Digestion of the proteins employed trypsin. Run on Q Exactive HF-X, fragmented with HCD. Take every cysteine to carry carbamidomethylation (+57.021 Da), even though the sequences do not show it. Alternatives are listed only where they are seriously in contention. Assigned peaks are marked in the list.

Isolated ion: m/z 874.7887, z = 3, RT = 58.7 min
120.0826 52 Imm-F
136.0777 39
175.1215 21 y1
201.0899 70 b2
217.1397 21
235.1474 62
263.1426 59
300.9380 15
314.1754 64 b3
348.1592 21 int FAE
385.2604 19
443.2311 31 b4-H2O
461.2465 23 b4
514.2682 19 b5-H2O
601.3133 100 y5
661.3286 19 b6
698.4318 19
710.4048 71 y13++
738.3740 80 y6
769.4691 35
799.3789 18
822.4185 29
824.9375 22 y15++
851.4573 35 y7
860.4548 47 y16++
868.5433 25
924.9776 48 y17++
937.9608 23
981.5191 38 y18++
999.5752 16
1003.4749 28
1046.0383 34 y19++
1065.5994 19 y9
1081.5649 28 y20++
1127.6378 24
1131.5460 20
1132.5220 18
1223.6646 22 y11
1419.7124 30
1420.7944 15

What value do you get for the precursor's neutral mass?
2621.344 Da. Working: subtract the proton mass 1.00728 from the m/z, then multiply by 3.

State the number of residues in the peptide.
A total of 24 residues.

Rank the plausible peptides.
EALFAELEANDPVSATLIHPNNTR (confidence 99%)

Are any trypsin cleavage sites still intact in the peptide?
No.

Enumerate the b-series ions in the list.
b2, b3, b4 and b6.

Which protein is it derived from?
tRNA dimethylallyltransferase (miaA, A0A2X0QGZ7, Brochothrix thermosphacta), residues 137 to 160.